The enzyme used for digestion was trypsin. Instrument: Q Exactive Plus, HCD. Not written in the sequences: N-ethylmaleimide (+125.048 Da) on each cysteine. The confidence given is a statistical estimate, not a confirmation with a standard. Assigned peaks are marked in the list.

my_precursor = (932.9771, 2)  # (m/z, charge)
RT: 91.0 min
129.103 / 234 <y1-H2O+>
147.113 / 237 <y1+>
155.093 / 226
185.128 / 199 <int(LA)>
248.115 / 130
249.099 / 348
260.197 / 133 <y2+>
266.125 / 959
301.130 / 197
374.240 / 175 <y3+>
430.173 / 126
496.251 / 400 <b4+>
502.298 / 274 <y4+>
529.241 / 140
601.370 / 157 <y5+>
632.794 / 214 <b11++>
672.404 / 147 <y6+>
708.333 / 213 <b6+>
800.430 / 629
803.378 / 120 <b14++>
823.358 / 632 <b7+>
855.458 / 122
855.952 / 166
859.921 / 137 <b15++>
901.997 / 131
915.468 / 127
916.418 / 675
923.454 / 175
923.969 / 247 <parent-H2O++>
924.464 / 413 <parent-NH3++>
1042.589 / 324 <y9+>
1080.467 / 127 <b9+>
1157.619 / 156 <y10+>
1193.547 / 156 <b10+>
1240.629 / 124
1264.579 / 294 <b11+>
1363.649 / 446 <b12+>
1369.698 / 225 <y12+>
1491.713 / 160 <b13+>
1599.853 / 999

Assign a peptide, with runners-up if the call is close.
[-17.0265]-QIRDPDDQELAVQNLK - 99%

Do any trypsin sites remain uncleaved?
1, C-terminal to R3.

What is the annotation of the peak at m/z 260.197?
The signal at m/z 260.197 corresponds to y2+, namely the last 2 residues (LK), charge 1+.